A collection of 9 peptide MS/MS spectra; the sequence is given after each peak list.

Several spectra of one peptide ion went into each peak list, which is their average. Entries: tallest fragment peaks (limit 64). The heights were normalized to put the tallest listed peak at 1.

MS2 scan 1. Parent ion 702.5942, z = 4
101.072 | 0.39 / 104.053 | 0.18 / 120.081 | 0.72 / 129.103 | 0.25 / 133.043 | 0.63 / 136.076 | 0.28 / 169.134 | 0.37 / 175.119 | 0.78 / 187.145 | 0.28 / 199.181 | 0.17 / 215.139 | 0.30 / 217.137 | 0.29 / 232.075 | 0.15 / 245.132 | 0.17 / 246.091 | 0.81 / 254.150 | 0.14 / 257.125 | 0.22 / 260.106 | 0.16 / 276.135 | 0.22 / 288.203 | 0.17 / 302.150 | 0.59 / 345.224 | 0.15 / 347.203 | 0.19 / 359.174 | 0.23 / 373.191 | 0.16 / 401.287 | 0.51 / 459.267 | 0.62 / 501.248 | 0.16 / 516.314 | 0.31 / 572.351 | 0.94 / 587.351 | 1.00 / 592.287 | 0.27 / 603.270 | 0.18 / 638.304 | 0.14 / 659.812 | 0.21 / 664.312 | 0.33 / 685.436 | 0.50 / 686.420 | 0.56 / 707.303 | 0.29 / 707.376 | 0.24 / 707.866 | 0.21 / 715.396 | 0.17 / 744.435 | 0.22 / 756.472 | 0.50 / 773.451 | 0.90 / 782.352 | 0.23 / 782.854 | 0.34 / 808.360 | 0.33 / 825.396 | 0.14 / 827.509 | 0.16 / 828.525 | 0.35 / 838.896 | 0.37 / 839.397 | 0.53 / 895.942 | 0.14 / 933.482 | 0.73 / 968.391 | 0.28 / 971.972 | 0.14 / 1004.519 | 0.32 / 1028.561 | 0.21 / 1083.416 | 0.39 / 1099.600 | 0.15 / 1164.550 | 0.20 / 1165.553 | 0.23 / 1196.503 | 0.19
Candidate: LTGETLKDAVAQADVVLDC(cam)TDNMATR (confidence 99%)
Mods: carbamidomethylation on C19
Peak identities: 101.072 is immonium Q, 104.053 is immonium M, 133.043 is immonium C(cam), 175.119 is y1, 187.145 is a2, 215.139 is b2, 254.150 is b3-H2O, 347.203 is y3, 592.287 is y5, 808.360 is y7, 968.391 is y8, 1028.561 is b10, 1083.416 is y9, 1099.600 is b11, 1165.553 is b22++, 1196.503 is y10

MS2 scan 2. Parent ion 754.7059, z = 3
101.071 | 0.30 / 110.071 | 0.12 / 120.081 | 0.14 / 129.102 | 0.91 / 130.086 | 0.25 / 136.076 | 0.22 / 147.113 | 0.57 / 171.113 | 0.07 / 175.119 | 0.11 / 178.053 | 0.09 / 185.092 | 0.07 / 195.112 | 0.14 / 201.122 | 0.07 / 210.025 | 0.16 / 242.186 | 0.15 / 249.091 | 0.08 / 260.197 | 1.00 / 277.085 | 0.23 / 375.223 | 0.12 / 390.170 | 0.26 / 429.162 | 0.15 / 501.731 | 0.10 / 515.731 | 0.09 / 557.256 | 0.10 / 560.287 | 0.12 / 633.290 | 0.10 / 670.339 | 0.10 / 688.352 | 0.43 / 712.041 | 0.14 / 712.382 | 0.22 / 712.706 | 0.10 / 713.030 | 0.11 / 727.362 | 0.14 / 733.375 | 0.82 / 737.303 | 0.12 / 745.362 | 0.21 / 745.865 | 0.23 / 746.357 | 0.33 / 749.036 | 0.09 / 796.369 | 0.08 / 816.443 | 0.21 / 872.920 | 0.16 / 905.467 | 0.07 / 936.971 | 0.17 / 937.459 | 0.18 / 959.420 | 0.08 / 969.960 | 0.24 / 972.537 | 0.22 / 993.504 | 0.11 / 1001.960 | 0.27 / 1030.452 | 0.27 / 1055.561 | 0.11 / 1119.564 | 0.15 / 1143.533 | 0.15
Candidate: M(ox)ELKDYYAIM(ox)GVKPTDDLK (confidence 99%)
Mods: oxidation on M1 and oxidation on M10
Peak identities: 129.102 is y1-H2O, 130.086 is y1-NH3, 136.076 is immonium Y, 147.113 is y1, 242.186 is y2-H2O, 249.091 is a2, 260.197 is y2, 277.085 is b2, 375.223 is y3, 390.170 is b3, 429.162 is PTDD internal, 515.731 is b8++, 560.287 is y10++, 633.290 is b5, 670.339 is y6-H2O, 688.352 is y6, 733.375 is prec-CH4SO+++, 749.036 is prec-NH3+++, 816.443 is y7, 872.920 is y15++, 936.971 is y16++, 937.459 is y16++ M+1, 959.420 is b7, 972.537 is y9, 993.504 is y17++, 1001.960 is b17++, 1030.452 is b8, 1055.561 is y10-CH4SO, 1119.564 is y10, 1143.533 is b9

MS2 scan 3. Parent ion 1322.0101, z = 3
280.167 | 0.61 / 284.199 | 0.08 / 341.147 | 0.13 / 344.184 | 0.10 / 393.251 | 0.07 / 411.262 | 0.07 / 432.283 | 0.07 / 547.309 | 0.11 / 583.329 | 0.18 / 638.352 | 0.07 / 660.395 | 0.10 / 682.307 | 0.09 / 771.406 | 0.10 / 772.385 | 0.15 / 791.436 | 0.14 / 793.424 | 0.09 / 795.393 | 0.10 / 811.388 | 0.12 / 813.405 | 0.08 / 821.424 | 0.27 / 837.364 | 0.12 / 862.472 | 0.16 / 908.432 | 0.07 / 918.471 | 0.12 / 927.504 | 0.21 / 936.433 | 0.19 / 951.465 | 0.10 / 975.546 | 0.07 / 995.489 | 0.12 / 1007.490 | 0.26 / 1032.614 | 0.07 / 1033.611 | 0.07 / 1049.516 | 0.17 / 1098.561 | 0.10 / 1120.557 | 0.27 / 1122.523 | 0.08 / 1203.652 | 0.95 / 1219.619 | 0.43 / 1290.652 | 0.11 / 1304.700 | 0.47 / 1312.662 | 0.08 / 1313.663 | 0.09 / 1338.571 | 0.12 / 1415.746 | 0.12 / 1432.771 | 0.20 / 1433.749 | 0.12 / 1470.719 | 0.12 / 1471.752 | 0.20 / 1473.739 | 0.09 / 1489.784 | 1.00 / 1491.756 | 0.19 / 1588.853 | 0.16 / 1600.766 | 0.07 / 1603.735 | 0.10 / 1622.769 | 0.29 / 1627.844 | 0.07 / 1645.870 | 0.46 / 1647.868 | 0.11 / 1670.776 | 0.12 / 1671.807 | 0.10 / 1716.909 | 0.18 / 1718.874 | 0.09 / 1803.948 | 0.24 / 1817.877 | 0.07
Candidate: LVAPAGDFFMAVADDTP(ox)VTLISAGVGQTPMLAMLDTLAK (confidence 98%)
Mods: oxidation on P17
Peak identities: 284.199 is b3, 341.147 is PAGD internal, 432.283 is y4, 547.309 is y5, 660.395 is y6, 771.406 is b8, 791.436 is y7, 862.472 is y8, 918.471 is b9, 975.546 is y9, 1049.516 is b10, 1120.557 is b11, 1203.652 is y11, 1219.619 is b12, 1290.652 is b13, 1304.700 is y12, 1415.746 is y13-NH3, 1432.771 is y13, 1471.752 is y14-H2O, 1489.784 is y14, 1588.853 is y15, 1603.735 is b16-H2O, 1627.844 is y16-H2O, 1645.870 is y16, 1716.909 is y17, 1803.948 is y18

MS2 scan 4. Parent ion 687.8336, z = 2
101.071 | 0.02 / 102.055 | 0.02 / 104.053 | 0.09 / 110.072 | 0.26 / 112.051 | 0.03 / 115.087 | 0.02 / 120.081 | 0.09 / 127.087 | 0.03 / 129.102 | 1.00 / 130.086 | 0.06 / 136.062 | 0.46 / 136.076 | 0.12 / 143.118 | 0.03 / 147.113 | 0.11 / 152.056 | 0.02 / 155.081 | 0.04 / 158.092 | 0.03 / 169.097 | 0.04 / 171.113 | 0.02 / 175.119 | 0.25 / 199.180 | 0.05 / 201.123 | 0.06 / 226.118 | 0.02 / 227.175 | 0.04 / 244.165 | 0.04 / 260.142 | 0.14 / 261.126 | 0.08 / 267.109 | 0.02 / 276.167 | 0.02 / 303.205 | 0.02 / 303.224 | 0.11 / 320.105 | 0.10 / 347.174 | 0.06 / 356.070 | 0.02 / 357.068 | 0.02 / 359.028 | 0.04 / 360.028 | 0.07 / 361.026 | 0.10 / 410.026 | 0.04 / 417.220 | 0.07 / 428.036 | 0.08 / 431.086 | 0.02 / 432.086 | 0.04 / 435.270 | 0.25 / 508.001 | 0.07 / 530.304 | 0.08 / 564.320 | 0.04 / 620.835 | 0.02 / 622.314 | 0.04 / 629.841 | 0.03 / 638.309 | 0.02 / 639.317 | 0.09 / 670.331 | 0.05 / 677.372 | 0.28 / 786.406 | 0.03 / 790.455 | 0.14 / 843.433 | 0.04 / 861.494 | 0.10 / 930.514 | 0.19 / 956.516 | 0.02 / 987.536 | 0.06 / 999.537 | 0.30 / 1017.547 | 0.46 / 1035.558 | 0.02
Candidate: MKSS(ph)AIFINAGR (confidence 98%)
Mods: phosphorylation on S4
Peak identities: 104.053 is immonium M, 120.081 is immonium F, 158.092 is y1-NH3, 175.119 is y1, 260.142 is b2, 347.174 is b3, 417.220 is y4, 530.304 is y5, 622.314 is y11++, 677.372 is y6, 790.455 is y7, 861.494 is y8, 930.514 is y9-H3PO4, 1017.547 is y10-H3PO4

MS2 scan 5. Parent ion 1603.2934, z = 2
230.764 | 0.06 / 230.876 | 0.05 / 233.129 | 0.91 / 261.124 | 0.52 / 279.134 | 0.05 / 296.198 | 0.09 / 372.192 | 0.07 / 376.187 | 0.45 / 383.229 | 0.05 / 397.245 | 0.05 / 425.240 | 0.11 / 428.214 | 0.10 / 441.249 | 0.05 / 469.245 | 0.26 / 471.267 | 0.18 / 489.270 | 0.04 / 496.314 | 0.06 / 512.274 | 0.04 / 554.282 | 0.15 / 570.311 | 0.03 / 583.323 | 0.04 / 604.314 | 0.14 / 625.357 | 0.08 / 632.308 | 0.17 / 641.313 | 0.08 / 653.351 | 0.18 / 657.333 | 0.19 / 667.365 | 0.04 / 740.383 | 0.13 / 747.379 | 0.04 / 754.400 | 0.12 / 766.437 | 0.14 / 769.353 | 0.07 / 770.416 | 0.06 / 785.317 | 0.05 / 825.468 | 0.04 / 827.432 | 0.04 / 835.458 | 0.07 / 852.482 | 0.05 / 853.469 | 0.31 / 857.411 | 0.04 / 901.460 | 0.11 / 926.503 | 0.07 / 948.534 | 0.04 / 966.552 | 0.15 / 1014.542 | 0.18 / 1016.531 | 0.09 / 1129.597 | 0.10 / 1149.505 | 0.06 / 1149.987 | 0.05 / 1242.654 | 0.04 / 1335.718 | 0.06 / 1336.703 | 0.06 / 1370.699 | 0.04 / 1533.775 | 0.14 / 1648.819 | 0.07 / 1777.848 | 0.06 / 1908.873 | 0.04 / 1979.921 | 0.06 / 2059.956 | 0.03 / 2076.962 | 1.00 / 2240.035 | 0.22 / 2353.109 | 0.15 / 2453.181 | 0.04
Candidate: LSPVVEEVLYPAMEDYQLDIMIGEGPAAR (confidence 99%)
Mods: none
Peak identities: 233.129 is YP-CO internal, 261.124 is YP internal, 296.198 is PVV internal, 383.229 is SPVV internal, 397.245 is b4, 425.240 is PVVE internal, 471.267 is y5, 496.314 is b5, 554.282 is PVVEE internal, 625.357 is b6, 653.351 is PVVEEV internal, 657.333 is y7, 754.400 is b7, 770.416 is y8, 825.468 is a8, 835.458 is b8-H2O, 853.469 is b8, 901.460 is y9, 948.534 is b9-H2O, 966.552 is b9, 1014.542 is y10, 1242.654 is y12, 1370.699 is y13, 1533.775 is y14, 1777.848 is y16, 1908.873 is y17, 1979.921 is y18, 2240.035 is y20, 2353.109 is y21

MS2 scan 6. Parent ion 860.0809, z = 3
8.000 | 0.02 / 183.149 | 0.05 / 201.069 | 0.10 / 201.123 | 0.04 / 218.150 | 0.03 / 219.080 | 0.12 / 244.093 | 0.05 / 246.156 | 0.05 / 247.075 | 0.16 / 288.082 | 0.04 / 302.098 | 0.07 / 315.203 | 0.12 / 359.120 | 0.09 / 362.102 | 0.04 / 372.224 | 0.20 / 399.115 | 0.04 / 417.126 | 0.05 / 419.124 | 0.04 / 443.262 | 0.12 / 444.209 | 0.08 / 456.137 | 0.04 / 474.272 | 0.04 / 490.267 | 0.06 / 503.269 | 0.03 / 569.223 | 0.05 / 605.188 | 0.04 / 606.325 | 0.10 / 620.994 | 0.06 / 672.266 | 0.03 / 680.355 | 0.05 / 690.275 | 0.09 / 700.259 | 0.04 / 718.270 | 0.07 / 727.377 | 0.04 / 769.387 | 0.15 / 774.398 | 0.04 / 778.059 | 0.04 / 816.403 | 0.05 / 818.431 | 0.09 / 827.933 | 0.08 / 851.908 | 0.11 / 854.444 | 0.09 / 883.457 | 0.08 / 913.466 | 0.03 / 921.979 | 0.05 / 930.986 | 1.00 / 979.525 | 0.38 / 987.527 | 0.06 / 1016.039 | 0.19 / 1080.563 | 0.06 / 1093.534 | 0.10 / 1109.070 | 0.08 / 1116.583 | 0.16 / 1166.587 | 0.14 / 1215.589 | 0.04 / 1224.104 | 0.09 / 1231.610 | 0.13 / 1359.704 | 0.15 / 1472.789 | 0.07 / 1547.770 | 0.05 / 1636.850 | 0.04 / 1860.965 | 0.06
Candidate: MDN(deam)GEGLPQYIKDHPIYYAGPAK (confidence 99%)
Mods: deamidation on N3
Peak identities: 201.123 is y2-NH3, 218.150 is y2, 219.080 is a2, 244.093 is GEG internal, 247.075 is b2, 288.082 is DN(deam)G internal, 302.098 is N(deam)GE internal, 315.203 is y3, 359.120 is N(deam)GEG internal, 362.102 is b3, 372.224 is y4, 417.126 is DN(deam)GE internal, 419.124 is b4, 443.262 is y5, 490.267 is y9++, 605.188 is b6, 606.325 is y6, 680.355 is y12++, 690.275 is a7, 700.259 is b7-H2O, 718.270 is b7, 769.387 is y7, 778.059 is y21+++, 816.403 is y22+++, 818.431 is y14++, 921.979 is y16-H2O++, 930.986 is y16++, 979.525 is y9, 987.527 is y17++, 1016.039 is y18++, 1080.563 is y19++, 1109.070 is y20++, 1116.583 is y10, 1166.587 is y21++, 1215.589 is y22-NH3++, 1224.104 is y22++, 1231.610 is y11, 1359.704 is y12, 1472.789 is y13, 1860.965 is y16

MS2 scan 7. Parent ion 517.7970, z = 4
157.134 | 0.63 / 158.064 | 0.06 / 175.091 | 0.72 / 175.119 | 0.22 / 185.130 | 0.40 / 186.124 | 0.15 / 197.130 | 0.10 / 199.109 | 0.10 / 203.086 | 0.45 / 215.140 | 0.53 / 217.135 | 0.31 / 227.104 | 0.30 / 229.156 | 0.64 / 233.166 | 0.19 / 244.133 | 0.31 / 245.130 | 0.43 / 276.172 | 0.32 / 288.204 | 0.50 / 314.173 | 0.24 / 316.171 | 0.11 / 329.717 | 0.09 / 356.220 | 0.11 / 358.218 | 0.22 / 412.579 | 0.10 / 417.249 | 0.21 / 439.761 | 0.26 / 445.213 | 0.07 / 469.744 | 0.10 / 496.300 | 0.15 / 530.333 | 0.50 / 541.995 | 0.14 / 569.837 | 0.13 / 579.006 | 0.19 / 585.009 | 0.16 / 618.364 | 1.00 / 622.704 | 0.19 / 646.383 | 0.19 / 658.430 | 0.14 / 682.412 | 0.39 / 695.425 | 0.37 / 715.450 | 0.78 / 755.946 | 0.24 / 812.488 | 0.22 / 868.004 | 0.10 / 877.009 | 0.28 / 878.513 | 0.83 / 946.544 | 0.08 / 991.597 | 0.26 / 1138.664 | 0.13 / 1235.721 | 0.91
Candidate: MALELFKPFIYGKLELR (confidence 99%)
Mods: none
Peak identities: 157.134 is AL-CO internal, 175.091 is a2, 175.119 is y1, 185.130 is AL internal, 186.124 is GK internal, 203.086 is b2, 217.135 is PF-CO internal, 245.130 is PF internal, 276.172 is FK internal, 288.204 is y2, 314.173 is ALE internal, 316.171 is b3, 329.717 is y5++, 356.220 is LEL internal, 358.218 is PFI internal, 412.579 is y10+++, 417.249 is y3, 439.761 is y7++, 445.213 is b4, 496.300 is y8++, 530.333 is y4, 541.995 is y13+++, 569.837 is y9++, 585.009 is y14+++, 618.364 is y10++, 622.704 is y15+++, 646.383 is y16+++, 658.430 is y5, 682.412 is y11++, 715.450 is y6, 755.946 is y12++, 812.488 is y13++, 868.004 is y14-H2O++, 877.009 is y14++, 878.513 is y7, 991.597 is y8, 1138.664 is y9, 1235.721 is y10

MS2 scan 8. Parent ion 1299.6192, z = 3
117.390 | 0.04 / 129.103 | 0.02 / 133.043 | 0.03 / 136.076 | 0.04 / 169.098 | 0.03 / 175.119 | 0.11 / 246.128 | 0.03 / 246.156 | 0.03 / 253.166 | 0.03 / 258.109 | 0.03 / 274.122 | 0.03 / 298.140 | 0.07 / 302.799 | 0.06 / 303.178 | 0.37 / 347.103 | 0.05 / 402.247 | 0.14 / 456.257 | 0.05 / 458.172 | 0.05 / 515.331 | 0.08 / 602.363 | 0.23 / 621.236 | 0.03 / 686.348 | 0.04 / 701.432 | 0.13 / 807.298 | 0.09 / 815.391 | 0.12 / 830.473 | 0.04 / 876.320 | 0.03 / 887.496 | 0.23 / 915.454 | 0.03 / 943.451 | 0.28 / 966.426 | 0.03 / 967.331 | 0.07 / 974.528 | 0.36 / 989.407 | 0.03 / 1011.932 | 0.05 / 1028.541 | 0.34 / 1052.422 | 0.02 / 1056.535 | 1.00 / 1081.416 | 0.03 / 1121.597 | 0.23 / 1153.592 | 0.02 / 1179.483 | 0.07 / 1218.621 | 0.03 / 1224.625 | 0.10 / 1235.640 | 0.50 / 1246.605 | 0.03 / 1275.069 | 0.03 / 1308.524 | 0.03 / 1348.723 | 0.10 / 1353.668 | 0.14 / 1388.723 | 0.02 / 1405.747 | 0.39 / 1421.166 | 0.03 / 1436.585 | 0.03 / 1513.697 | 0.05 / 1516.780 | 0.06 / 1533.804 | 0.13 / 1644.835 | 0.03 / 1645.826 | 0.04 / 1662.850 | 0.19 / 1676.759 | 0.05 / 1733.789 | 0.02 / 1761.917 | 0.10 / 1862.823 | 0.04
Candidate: LRADETEQLPAEC(cam)YGEC(cam)IVEQGINFSGEVSLVGAR (confidence 99%)
Mods: carbamidomethylation on C13 and carbamidomethylation on C17
Peak identities: 133.043 is immonium C(cam), 136.076 is immonium Y, 169.098 is PA internal, 175.119 is y1, 246.128 is C(cam)I-CO internal, 246.156 is y2, 253.166 is b2-NH3, 258.109 is EQ internal, 274.122 is C(cam)I internal, 298.140 is PAE internal, 303.178 is y3, 347.103 is GEC(cam) internal, 402.247 is y4, 456.257 is b4, 458.172 is PAEC(cam) internal, 515.331 is y5, 602.363 is y6, 621.236 is PAEC(cam)Y internal, 686.348 is b6, 701.432 is y7, 815.391 is b7, 830.473 is y8, 887.496 is y9, 915.454 is a8, 943.451 is b8, 974.528 is y10, 1011.932 is b17++, 1028.541 is a9, 1056.535 is b9, 1121.597 is y11, 1153.592 is b10, 1218.621 is y12-NH3, 1224.625 is b11, 1235.640 is y12, 1275.069 is b22++, 1348.723 is y13, 1353.668 is b12, 1388.723 is y14-NH3, 1405.747 is y14, 1421.166 is y26++, 1513.697 is b13, 1516.780 is y15-NH3, 1533.804 is y15, 1644.835 is y16-H2O, 1645.826 is y16-NH3, 1662.850 is y16, 1676.759 is b14, 1733.789 is b15, 1761.917 is y17, 1862.823 is b16

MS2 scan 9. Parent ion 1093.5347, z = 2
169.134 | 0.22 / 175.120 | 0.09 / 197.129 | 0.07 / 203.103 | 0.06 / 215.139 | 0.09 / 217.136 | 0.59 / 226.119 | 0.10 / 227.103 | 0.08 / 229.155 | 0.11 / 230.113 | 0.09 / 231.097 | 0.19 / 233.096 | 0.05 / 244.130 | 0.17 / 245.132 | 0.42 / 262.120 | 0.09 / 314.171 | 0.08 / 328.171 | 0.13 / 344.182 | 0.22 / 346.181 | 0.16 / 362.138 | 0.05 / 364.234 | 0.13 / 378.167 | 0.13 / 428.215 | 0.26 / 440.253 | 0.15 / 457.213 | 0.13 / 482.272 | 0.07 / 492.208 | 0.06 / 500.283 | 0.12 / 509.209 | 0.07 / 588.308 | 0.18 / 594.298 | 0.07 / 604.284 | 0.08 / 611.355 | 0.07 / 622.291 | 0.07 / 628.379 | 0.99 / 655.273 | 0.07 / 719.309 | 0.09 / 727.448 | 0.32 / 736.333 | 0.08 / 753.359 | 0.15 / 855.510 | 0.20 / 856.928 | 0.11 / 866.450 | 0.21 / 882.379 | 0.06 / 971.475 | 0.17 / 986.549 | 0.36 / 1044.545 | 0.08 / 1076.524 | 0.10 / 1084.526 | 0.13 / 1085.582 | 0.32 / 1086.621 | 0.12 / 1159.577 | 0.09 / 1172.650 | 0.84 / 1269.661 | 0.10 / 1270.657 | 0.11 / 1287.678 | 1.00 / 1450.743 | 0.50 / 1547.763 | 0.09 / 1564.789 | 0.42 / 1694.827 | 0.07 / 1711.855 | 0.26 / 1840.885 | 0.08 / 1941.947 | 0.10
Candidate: LMTEFNYN(deam)SVMQVPRVEK (confidence 99%)
Mods: deamidation on N8
Peak identities: 169.134 is VP-CO internal, 197.129 is VP internal, 203.103 is TE-CO internal, 217.136 is a2, 231.097 is TE internal, 233.096 is MT internal, 245.132 is b2, 262.120 is FN internal, 328.171 is b3-H2O, 346.181 is b3, 362.138 is MTE internal, 378.167 is TEF internal, 457.213 is b4-H2O, 482.272 is PRVE internal, 492.208 is TEFN internal, 509.209 is MTEF internal, 594.298 is a5, 604.284 is b5-H2O, 611.355 is y5-NH3, 622.291 is b5, 628.379 is y5, 719.309 is b6-NH3, 727.448 is y6, 736.333 is b6, 855.510 is y7, 882.379 is b7-NH3, 971.475 is y16++, 986.549 is y8, 1084.526 is prec-H2O++, 1172.650 is y10, 1269.661 is y11-H2O, 1270.657 is y11-NH3, 1287.678 is y11, 1450.743 is y12, 1547.763 is y13-NH3, 1564.789 is y13, 1694.827 is y14-NH3, 1711.855 is y14, 1840.885 is y15, 1941.947 is y16

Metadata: The sample derives from Escherichia coli. Ions fragmented via HCD.